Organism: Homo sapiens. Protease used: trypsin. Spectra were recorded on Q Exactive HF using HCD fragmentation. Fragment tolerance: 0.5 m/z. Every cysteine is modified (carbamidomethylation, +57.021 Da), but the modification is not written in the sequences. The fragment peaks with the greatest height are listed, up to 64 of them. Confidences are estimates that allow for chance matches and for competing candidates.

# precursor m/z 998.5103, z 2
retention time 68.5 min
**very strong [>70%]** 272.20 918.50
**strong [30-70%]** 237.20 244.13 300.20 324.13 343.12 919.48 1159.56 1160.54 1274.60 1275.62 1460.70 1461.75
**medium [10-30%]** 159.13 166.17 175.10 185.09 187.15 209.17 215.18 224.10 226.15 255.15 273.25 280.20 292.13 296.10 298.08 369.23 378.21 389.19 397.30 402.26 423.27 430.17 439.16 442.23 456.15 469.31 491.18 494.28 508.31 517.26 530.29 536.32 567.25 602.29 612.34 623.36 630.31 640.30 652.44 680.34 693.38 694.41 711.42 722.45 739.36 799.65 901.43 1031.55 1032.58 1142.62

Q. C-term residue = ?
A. Arginine, symbol R.

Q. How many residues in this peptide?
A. Peptide length = 15 residues.

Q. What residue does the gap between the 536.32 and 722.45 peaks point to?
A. The residue matching the gap of 186.13 is tryptophan (W), residue mass 186.08.

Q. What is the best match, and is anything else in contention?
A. WIVHWDQLPQYQLNR (prob. 0.99)

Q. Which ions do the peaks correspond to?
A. {"918.50": "y7", "272.20": "a2", "1159.56": "y9", "1274.60": "y10", "919.48": "y7 isotope", "1275.62": "y10 isotope", "1460.70": "y11", "1160.54": "y9 isotope", "300.20": "b2", "1461.75": "y11 isotope", "1142.62": "y9-NH3", "901.43": "y7-NH3", "1031.55": "y8", "175.10": "y1", "536.32": "b4", "508.31": "a4", "530.29": "y4", "1032.58": "y8 isotope", "722.45": "b5", "652.44": "b10 2+", "693.38": "y5", "402.26": "y3", "799.65": "y12 2+"}

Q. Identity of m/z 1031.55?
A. At m/z 1031.55 the ion is y8, which denotes the last 8 residues (LPQYQLNR), charge 1+.

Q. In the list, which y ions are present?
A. y1, y3, y4, y5, y7, y8, y9, y10, y11 and y12.

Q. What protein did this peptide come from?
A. Ribosomal protein S6 kinase alpha-3 (RPS6KA3, P51812), residues 678 to 692.